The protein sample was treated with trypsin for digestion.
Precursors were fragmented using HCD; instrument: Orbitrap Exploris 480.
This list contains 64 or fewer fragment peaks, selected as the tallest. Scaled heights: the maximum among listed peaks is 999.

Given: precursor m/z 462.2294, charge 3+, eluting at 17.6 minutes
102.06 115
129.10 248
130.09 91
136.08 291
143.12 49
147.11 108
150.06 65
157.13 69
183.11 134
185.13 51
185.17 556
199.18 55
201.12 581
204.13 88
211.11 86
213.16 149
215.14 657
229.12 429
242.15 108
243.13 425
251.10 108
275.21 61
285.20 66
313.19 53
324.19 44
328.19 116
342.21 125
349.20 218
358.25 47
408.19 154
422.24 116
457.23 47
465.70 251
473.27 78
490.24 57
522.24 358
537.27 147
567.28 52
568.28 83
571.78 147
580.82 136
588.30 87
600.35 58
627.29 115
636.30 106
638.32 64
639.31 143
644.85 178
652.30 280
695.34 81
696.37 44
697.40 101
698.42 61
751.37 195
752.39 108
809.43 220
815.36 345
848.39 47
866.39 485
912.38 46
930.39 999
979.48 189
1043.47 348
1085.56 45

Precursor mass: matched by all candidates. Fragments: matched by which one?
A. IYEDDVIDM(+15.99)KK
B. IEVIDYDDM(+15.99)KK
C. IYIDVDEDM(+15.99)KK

Option B: IEVIDYDDM(+15.99)KK. Ion matches (b and y): 8 for A, 15 for B and 6 for C.

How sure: 0.99
Peak assignments: 930.39 = y7; 215.14 = a2; 201.12 = int. EV-CO; 185.17 = int. VI-CO; 866.39 = y7-CH4SO; 229.12 = int. EV; 243.13 = b2; 522.24 = y8++; 1043.47 = y8; 815.36 = y6; 136.08 = imm. Y; 652.30 = y5; 465.70 = y7++; 129.10 = y1-H2O; 751.37 = y6-CH4SO; 979.48 = y8-CH4SO; 408.19 = y6++; 213.16 = int. VI; 537.27 = y4; 571.78 = y9++; 342.21 = b3; 422.24 = y3; 328.19 = int. VID; 102.06 = imm. E; 627.29 = y10-H2O++; 147.11 = y1; 636.30 = y10++; 130.09 = y1-NH3; 588.30 = y5-CH4SO; 211.11 = int. EV-H2O; 473.27 = y4-CH4SO; 275.21 = y2; 490.24 = y8-CH4SO++; 358.25 = y3-CH4SO; 457.23 = int. EVID; 912.38 = y7-H2O; 324.19 = b3-H2O